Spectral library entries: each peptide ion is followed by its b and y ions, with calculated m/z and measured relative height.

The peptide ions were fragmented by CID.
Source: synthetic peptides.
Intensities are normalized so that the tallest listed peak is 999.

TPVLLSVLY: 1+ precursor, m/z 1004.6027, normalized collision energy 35
mass=411.260;height=122 "b_4"
mass=524.344;height=414 "b_5"
mass=594.350;height=24 "y_5"
mass=611.376;height=171 "b_6"
mass=707.434;height=73 "y_6"
mass=710.445;height=634 "b_7"
mass=806.502;height=49 "y_7"
mass=823.529;height=999 "b_8"

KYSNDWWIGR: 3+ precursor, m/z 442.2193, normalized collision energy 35
mass=173.116;height=20 "y_3^2"
mass=175.119;height=20 "y_1"
mass=232.140;height=220 "y_2"
mass=266.156;height=240 "y_4^2"
mass=292.166;height=20 "b_2"
mass=304.637;height=20 "b_5^2"
mass=345.224;height=589 "y_3"
mass=359.195;height=100 "y_5^2"
mass=379.198;height=20 "b_3"
mass=397.677;height=999 "b_6^2"
mass=416.709;height=20 "y_6^2"
mass=490.717;height=420 "b_7^2"
mass=493.241;height=20 "b_4"
mass=531.304;height=729 "y_4"
mass=547.259;height=210 "b_8^2"
mass=598.778;height=50 "y_9^2"
mass=608.267;height=150 "b_5"
mass=717.383;height=10 "y_5"
mass=794.347;height=170 "b_6"
mass=980.426;height=50 "b_7"

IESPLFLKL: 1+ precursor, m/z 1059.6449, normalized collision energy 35
mass=330.166;height=30 "b_3"
mass=373.281;height=40 "y_3"
mass=427.219;height=80 "b_4"
mass=520.349;height=180 "y_4"
mass=540.303;height=220 "b_5"
mass=633.433;height=20 "y_5"
mass=687.371;height=649 "b_6"
mass=730.486;height=689 "y_6"
mass=800.455;height=999 "b_7"
mass=817.518;height=939 "y_7"
mass=928.550;height=290 "b_8"
mass=946.561;height=410 "y_8"

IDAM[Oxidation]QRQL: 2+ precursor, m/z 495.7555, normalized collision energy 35
mass=229.118;height=329 "b_2"
mass=260.160;height=73 "y_2"
mass=300.155;height=122 "b_3"
mass=346.181;height=49 "y_5^2"
mass=366.179;height=61 "b_6^2"
mass=381.700;height=634 "y_6^2"
mass=416.262;height=548 "y_3"
mass=430.208;height=999 "b_7^2"
mass=439.213;height=317 "y_7^2"
mass=447.191;height=231 "b_4"
mass=544.320;height=463 "y_4"
mass=575.249;height=97 "b_5"
mass=691.356;height=292 "y_5"
mass=731.350;height=280 "b_6"
mass=762.393;height=804 "y_6"
mass=859.409;height=110 "b_7"
mass=877.420;height=353 "y_7"

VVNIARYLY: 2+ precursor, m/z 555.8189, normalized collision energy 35
mass=182.081;height=270 "y_1"
mass=199.144;height=120 "b_2"
mass=295.165;height=110 "y_2"
mass=313.187;height=200 "b_3"
mass=327.208;height=30 "b_6^2"
mass=399.729;height=20 "y_6^2"
mass=408.740;height=150 "b_7^2"
mass=426.271;height=270 "b_4"
mass=456.751;height=320 "y_7^2"
mass=458.229;height=70 "y_3"
mass=465.282;height=869 "b_8^2"
mass=497.308;height=100 "b_5"
mass=506.285;height=20 "y_8^2"
mass=614.330;height=160 "y_4"
mass=653.409;height=140 "b_6"
mass=685.367;height=679 "y_5"
mass=798.451;height=130 "y_6"
mass=816.473;height=440 "b_7"
mass=912.494;height=609 "y_7"
mass=929.557;height=999 "b_8"
mass=1011.562;height=10 "y_8"

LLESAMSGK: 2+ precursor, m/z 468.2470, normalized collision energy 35
mass=227.175;height=320 "b_2"
mass=291.166;height=40 "y_3"
mass=355.163;height=10 "y_7^2"
mass=356.218;height=60 "b_3"
mass=411.705;height=10 "y_8^2"
mass=422.207;height=50 "y_4"
mass=443.250;height=20 "b_4"
mass=493.244;height=30 "y_5"
mass=514.287;height=20 "b_5"
mass=580.276;height=180 "y_6"
mass=645.328;height=20 "b_6"
mass=709.319;height=999 "y_7"
mass=822.403;height=50 "y_8"